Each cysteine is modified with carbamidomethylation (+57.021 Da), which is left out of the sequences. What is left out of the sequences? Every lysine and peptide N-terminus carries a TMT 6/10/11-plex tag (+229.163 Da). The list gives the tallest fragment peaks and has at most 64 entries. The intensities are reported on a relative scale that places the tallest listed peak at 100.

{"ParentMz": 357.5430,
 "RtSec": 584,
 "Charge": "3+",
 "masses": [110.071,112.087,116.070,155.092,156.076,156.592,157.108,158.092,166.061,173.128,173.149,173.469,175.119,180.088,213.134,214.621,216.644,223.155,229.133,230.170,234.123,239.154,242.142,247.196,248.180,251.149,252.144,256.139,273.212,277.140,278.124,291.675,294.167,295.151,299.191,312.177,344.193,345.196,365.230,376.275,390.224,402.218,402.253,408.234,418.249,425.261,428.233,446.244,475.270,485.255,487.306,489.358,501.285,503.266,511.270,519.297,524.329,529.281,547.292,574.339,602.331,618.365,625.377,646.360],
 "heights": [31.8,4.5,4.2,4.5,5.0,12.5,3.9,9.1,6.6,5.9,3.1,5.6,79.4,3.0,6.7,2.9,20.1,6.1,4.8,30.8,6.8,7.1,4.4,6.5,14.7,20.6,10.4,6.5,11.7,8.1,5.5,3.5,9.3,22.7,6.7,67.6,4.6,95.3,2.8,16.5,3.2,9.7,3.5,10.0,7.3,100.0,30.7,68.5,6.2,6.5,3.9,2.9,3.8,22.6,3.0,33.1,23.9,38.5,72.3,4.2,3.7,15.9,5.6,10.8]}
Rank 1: TDTVIHR (more likely than not) / TDTVHIR (less likely)
These differ by one swap of neighbours.
Interpreted peaks for the leading candidate:
110.071	immonium H
112.087	immonium R-NH3
156.592	y_2++
157.108	y_1-H2O+
158.092	y_1-NH3+
175.119	y_1+
213.134	y_3++
223.155	internal-IH-CO
230.170	tag ion
251.149	internal-IH
294.167	y_2-H2O+
295.151	y_2-NH3+
312.177	y_2+
408.234	y_3-NH3+
418.249	a_2+
425.261	y_3+
428.233	b_2-H2O+
446.244	b_2+
519.297	a_3+
524.329	y_4+
529.281	b_3-H2O+
547.292	b_3+
618.365	a_4+
625.377	y_5+
646.360	b_4+

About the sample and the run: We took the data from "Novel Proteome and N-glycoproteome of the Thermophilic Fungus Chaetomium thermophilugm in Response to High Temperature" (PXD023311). The sample was sourced from Thermochaetoides thermophila. Protein digestion was performed with trypsin. These are HCD spectra acquired on Q Exactive Plus.